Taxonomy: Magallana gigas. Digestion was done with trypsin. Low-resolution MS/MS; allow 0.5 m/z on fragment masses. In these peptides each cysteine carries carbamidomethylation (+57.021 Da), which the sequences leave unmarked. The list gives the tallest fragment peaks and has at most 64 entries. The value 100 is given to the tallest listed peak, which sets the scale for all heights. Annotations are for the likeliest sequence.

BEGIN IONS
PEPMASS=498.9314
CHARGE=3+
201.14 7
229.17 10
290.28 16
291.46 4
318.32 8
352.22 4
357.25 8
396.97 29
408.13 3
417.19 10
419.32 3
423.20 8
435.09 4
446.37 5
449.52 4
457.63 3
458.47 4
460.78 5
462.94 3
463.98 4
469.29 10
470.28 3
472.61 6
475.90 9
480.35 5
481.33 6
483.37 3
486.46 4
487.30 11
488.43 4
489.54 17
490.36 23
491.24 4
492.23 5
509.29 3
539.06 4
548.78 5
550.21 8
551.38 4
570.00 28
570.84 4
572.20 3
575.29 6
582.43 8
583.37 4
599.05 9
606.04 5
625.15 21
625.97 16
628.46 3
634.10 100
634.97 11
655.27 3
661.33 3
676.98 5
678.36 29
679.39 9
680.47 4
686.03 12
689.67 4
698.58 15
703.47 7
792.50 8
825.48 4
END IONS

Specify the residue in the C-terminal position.
R, arginine.

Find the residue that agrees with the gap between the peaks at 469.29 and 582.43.
gap=113.14; residue=leucine or isoleucine (L/I); residue mass=113.08

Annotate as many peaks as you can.
469.29 y3
582.43 y4
792.50 y6
396.97 y6++
460.78 y7++
570.00 y9++
634.10 y10++
423.20 y10+++
698.58 y11++
229.17 b2
357.25 b3
575.29 b5
703.47 b6
352.22 b6++
201.14 a2
583.37 y4 isotope

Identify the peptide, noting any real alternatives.
- VEQMSKPILYMR (confidence 99%)